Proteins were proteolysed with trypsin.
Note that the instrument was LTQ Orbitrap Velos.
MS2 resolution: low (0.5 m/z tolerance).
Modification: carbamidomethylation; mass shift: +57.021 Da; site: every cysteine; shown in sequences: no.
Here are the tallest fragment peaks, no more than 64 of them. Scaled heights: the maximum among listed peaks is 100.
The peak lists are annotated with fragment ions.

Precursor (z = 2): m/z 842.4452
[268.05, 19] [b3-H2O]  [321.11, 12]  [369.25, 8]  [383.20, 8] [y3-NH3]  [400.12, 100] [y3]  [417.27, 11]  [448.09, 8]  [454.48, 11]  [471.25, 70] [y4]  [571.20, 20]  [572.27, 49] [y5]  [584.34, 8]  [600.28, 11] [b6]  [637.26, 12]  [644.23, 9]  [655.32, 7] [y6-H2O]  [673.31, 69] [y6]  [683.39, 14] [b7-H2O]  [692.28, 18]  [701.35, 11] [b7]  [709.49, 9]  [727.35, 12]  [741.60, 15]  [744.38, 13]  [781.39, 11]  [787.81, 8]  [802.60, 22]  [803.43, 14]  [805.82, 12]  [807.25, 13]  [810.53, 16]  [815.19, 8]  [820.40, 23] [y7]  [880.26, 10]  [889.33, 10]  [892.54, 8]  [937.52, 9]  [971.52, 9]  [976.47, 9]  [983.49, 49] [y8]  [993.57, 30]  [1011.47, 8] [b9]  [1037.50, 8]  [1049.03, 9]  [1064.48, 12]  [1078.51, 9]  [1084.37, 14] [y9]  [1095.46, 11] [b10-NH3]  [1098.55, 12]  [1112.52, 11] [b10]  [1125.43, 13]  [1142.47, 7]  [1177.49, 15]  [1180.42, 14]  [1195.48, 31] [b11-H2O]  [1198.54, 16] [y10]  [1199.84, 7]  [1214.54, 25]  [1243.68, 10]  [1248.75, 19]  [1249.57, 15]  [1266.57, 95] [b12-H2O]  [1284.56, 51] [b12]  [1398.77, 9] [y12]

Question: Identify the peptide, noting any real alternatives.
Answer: ALTLSNTYFTTAPQR (99%)

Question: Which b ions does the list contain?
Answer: b6, b7, b9, b10 and b12.

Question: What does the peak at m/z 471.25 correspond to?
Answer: m/z 471.25 represents y4, namely the last 4 residues (APQR), charge 1+.